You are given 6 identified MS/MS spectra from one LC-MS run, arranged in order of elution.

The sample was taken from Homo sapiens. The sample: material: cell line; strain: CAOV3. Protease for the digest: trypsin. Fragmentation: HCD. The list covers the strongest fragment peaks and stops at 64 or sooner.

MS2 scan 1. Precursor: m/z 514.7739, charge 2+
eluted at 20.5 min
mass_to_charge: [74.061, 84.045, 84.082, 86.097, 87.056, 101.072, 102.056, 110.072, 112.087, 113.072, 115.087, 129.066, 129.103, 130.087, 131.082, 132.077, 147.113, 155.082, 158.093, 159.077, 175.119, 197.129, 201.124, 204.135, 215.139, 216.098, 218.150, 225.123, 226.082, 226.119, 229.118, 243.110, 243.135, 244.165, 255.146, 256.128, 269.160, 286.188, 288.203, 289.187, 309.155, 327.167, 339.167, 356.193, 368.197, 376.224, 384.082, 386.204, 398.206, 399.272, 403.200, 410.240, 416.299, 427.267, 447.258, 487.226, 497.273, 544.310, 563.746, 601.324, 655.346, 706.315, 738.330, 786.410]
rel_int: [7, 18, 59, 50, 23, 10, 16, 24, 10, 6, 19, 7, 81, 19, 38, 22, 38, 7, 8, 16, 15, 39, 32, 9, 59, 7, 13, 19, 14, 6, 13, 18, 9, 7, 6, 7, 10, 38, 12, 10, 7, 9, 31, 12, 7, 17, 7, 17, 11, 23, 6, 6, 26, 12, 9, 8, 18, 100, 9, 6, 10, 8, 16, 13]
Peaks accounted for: 84.045 (imm E-H2O); 84.082 (imm K-NH3); 86.097 (imm L/I); 87.056 (imm N); 101.072 (imm Q); 102.056 (a1+); 129.103 (y1-H2O+); 130.087 (y1-NH3+); 147.113 (y1+); 201.124 (y2-NH3+); 215.139 (a2+); 218.150 (y2+); 225.123 (b2-H2O+); 243.135 (b2+); 256.128 (internal-PAS); 289.187 (y3+); 327.167 (internal-PASA); 339.167 (b3-H2O+); 356.193 (internal-LNQ); 376.224 (y4+); 398.206 (internal-PASAA); 447.258 (y5+); 544.310 (y6+); 655.346 (y7-NH3+); 786.410 (y8+)
Assignment: ELNQPASAAK
Estimated confidence: 0.99
Other possibilities: none close
PTMs: none; Explained intensity: 56%; Protein's organism: Homo sapiens

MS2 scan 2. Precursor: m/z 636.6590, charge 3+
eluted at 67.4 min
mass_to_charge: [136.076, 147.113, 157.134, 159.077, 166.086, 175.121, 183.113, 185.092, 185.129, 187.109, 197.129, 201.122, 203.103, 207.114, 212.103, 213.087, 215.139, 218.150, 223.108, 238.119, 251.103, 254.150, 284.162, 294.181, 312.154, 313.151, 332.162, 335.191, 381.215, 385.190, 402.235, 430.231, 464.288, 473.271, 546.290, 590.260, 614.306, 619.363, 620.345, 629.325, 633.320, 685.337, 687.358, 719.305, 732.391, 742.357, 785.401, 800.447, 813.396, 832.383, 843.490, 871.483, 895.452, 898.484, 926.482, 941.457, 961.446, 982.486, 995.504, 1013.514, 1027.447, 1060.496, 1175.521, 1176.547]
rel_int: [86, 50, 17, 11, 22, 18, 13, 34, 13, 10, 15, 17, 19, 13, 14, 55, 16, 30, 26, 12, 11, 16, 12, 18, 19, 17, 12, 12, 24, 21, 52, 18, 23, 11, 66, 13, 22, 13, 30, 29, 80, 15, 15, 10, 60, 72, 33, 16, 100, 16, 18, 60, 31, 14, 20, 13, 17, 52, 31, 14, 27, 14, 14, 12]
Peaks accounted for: 136.076 (imm Y); 147.113 (y1+); 157.134 (internal-AL-CO); 183.113 (internal-LS-H2O); 185.092 (internal-SP); 185.129 (internal-AL); 187.109 (internal-VS); 201.122 (internal-LS); 212.103 (internal-PN); 223.108 (internal-SY-CO); 251.103 (internal-SY); 284.162 (internal-VSP); 313.151 (internal-PNT); 335.191 (y3+); 546.290 (y5+); 614.306 (b6+); 629.325 (b13-H2O++); 633.320 (y6+); 685.337 (b7+); 732.391 (y7+); 742.357 (b8+); 785.401 (a9+); 813.396 (b9+); 895.452 (y8+); 898.484 (a10+); 926.482 (b10+); 982.486 (y9+); 995.504 (b11-H2O+); 1013.514 (b11+)
Assignment: RSQANGAGALSYVSPNTSK
Estimated confidence: 0.99
Other possibilities: none close
PTMs: none; Explained intensity: 58%; Protein's organism: Homo sapiens
Looks chimeric with: PDVELEC(+57.02)PDAK, charge 2, m/z 636.79; its peaks: 213.087 (b2+); 218.150 (y2+); 312.154 (b3+); 430.231 (y4+); 590.260 (y5+); 719.305 (y6+); 832.383 (y7+); 1060.496 (y9+); 1175.521 (y10+)

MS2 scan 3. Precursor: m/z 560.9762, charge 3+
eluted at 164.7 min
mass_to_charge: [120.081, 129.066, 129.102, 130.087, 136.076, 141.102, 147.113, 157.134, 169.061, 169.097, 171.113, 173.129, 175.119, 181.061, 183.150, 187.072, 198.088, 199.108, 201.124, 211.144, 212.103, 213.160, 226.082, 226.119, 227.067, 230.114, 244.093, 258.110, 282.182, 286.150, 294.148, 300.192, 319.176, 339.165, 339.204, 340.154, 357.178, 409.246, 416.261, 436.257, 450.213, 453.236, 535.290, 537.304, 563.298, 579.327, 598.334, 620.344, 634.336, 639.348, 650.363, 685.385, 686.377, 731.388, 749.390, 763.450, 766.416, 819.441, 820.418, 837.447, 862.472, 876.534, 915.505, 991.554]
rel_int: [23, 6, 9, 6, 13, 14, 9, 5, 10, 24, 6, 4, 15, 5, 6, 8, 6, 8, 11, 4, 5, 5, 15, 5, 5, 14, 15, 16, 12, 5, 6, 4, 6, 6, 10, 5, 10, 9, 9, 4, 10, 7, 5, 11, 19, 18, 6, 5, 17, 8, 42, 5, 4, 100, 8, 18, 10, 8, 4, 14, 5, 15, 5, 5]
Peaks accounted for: 171.113 (a2+); 175.119 (y1+); 199.108 (b2+); 282.182 (internal-AIP); 319.176 (y3+); 339.204 (internal-PIQ); 409.246 (b4+); 450.213 (y4+); 537.304 (b5+); 563.298 (y5+); 620.344 (b6-H2O+); 634.336 (y6+); 639.348 (internal-PIQTQA); 731.388 (y7+); 749.390 (b7-NH3+); 766.416 (b7+); 819.441 (b8-H2O+); 820.418 (b8-NH3+); 837.447 (b8+); 915.505 (y9+)
Assignment: PTPIQTQAIPAIMSGR
Estimated confidence: 0.99
Other possibilities: none close
PTMs: none; Explained intensity: 40%; Protein's organism: Homo sapiens

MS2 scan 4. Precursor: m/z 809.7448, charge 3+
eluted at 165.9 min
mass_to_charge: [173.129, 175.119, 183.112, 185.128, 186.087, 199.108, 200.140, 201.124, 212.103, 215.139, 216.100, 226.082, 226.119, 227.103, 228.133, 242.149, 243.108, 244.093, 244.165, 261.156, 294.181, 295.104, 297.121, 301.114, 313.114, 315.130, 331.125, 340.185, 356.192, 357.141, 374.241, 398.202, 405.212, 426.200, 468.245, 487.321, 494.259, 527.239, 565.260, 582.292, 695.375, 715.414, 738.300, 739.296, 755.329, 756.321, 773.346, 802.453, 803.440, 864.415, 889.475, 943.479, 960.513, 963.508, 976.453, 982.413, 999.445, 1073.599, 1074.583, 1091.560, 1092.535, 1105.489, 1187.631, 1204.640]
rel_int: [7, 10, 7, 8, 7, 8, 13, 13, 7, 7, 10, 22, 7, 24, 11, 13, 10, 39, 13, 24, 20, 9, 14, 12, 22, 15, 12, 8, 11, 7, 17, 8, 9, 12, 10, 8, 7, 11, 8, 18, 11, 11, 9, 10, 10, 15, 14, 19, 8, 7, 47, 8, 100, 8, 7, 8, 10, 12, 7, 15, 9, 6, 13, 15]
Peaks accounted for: 173.129 (internal-SL-CO); 183.112 (internal-SL-H2O); 185.128 (internal-IA); 199.108 (internal-PE-CO); 200.140 (internal-NI-CO); 201.124 (internal-SL); 212.103 (internal-NP); 215.139 (internal-LT); 216.100 (a2+); 226.082 (b2-H2O+); 227.103 (internal-PE); 228.133 (internal-NI); 242.149 (internal-LQ); 243.108 (internal-QN); 244.093 (b2+); 244.165 (y4++); 261.156 (y2+); 313.114 (b3-H2O+); 331.125 (b3+); 340.185 (internal-PEL); 356.192 (internal-LQN); 374.241 (y3+); 426.200 (b4-H2O+); 468.245 (internal-PELQ); 487.321 (y4+); 527.239 (b5-H2O+); 582.292 (internal-PELQN); 695.375 (internal-PELQNI); 715.414 (y6+); 755.329 (b7-H2O+); 756.321 (b7-NH3+); 773.346 (b7+); 802.453 (y7+); 889.475 (y8+); 943.479 (y9-NH3+); 960.513 (y9+); 982.413 (b9-NH3+); 999.445 (b9+); 1073.599 (y10+); 1187.631 (y11+)
Assignment: ENSLTNNPELQNIASSNNLLNK
Estimated confidence: 0.99
Other possibilities: none close
PTMs: none; Explained intensity: 73%; Protein's organism: Homo sapiens

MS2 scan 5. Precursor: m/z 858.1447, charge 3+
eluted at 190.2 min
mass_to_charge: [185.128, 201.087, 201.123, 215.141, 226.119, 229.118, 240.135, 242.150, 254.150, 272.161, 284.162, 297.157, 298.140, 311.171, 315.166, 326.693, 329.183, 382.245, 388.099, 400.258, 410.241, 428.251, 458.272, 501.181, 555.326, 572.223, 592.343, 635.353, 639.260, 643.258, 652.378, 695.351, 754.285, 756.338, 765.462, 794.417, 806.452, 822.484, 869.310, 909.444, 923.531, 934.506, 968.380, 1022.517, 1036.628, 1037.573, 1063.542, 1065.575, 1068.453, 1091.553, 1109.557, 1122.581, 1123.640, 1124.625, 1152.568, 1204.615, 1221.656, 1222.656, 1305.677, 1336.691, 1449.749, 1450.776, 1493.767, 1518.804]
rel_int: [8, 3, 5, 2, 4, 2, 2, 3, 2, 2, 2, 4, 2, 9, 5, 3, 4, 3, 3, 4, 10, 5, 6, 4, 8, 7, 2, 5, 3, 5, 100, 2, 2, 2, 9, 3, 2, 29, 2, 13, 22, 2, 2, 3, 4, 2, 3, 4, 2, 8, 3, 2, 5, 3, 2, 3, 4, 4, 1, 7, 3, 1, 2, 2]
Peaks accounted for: 185.128 (b2+); 201.123 (internal-LS); 215.141 (internal-LT); 226.119 (internal-PAG); 229.118 (internal-DL); 242.150 (b3+); 254.150 (internal-LTG-H2O); 272.161 (internal-LTG); 284.162 (internal-SVP); 311.171 (b4-H2O+); 326.693 (y6++); 329.183 (b4+); 400.258 (a5+); 410.241 (b5-H2O+); 428.251 (b5+); 458.272 (y4+); 555.326 (y5+); 635.353 (y6-NH3+); 652.378 (y6+); 765.462 (y7+); 822.484 (y8+); 923.531 (y9+); 1037.573 (a11+); 1065.575 (b11+); 1122.581 (b12+); 1123.640 (y11+); 1221.656 (b13+); 1222.656 (b13+ M+1); 1336.691 (b14+); 1518.804 (b16-H2O+)
Assignment: AIGSVPERSPAGVDLSLTGLPPPVSR
Estimated confidence: 0.99
Other possibilities: none close
PTMs: none; Explained intensity: 71%; Protein's organism: Homo sapiens

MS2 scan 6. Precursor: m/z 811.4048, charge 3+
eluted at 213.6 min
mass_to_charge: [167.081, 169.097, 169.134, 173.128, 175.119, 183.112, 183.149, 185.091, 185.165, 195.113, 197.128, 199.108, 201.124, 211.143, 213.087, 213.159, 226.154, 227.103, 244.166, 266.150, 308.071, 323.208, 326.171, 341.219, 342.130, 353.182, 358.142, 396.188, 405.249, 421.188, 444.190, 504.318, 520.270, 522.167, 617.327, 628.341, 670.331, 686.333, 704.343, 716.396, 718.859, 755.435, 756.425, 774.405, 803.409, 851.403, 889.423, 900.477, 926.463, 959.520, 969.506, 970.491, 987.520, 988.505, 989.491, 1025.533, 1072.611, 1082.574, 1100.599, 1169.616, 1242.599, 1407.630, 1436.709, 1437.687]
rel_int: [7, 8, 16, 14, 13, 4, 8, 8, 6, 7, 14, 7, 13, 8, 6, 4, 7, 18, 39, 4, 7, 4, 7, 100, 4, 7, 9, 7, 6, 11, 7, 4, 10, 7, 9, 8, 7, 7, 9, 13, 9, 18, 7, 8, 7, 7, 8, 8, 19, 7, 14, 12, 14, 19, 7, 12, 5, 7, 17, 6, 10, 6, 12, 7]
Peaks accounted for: 167.081 (internal-PS-H2O); 169.134 (a2+); 173.128 (internal-SI-CO); 183.112 (internal-SI-H2O); 183.149 (internal-PL-CO); 185.091 (internal-PS); 195.113 (internal-PP); 197.128 (b2+); 199.108 (internal-PE-CO); 201.124 (internal-SI); 211.143 (internal-PL); 213.087 (internal-PD); 226.154 (y2-H2O+); 227.103 (internal-PE); 244.166 (y2+); 308.071 (internal-C(+57.02)M(+15.99)); 323.208 (y3-H2O+); 326.171 (internal-LPD); 341.219 (y3+); 342.130 (internal-DPE); 358.142 (internal-PEM); 405.249 (internal-PPPL); 504.318 (b5+); 522.167 (internal-C(+57.02)M(+15.99)VD); 617.327 (internal-PPPLPD); 716.396 (b7+); 900.477 (b9+); 926.463 (y8+); 959.520 (a10+); 969.506 (b10-H2O+); 987.520 (b10+); 1025.533 (y9+); 1072.611 (a11+); 1100.599 (b11+)
Assignment: VPPPLPDPSSIC(+57.02)M(+15.99)VDPEMLPPK
Estimated confidence: 0.90
Other possibilities: none close
PTMs: carbamidomethylation on C12 and oxidation on M13; Explained intensity: 63%; Protein's organism: Homo sapiens